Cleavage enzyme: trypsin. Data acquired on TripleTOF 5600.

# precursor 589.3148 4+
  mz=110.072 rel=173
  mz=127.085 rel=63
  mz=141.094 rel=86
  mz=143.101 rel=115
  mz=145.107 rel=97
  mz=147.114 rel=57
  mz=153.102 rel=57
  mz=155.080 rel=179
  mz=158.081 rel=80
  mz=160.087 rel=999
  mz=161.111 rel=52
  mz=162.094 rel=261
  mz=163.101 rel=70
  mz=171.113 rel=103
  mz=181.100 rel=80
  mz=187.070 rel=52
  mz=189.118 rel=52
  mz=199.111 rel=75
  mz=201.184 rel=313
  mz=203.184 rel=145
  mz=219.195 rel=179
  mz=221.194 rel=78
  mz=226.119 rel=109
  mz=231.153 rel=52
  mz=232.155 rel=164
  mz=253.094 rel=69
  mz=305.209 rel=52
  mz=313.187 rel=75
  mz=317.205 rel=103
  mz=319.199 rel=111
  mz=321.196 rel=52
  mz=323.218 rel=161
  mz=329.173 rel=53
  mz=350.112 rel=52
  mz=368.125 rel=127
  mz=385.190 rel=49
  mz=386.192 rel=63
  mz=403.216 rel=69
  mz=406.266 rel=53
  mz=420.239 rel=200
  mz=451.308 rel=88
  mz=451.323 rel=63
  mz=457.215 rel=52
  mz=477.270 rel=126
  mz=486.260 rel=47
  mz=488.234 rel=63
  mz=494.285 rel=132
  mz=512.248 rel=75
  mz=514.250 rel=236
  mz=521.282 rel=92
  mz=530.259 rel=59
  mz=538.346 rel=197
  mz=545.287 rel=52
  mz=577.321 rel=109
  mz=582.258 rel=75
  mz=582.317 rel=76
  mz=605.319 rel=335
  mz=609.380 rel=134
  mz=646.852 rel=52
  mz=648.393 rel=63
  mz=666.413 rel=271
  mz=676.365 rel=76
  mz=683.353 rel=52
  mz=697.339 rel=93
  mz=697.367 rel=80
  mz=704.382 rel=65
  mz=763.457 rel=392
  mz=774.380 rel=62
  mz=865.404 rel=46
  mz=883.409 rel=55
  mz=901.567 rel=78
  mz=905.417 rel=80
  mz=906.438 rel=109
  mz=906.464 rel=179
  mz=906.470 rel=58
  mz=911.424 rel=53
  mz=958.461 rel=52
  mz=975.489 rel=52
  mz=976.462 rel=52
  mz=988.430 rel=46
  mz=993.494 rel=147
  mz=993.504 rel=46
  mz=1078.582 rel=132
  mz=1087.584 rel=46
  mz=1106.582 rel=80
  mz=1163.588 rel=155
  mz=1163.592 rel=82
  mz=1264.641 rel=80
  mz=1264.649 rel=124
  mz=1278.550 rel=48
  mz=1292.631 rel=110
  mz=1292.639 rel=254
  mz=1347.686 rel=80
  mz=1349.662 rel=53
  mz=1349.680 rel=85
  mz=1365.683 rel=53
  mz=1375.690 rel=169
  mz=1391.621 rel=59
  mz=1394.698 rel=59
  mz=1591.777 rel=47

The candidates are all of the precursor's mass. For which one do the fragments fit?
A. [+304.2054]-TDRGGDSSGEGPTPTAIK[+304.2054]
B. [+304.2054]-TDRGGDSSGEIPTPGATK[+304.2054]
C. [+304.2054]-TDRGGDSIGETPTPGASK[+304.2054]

C, [+304.2054]-TDRGGDSIGETPTPGASK[+304.2054]. b and y ions matched: 5 for A, 5 for B and 14 for C.

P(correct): 99%
Peak identities: 226.119 -> internal PGA; 406.266 -> b1; 451.323 -> y1; 488.234 -> b7-H2O++; 521.282 -> b2; 538.346 -> y2; 545.287 -> b8-NH3++; 609.380 -> y3; 648.393 -> y4-H2O; 666.413 -> y4; 697.339 -> b11++; 763.457 -> y5; 906.464 -> b6; 975.489 -> b7-H2O; 976.462 -> b7-NH3; 993.494 -> b7; 1078.582 -> a8; 1106.582 -> b8; 1163.592 -> b9; 1264.641 -> a10; 1292.639 -> b10; 1375.690 -> b11-H2O; 1591.777 -> b13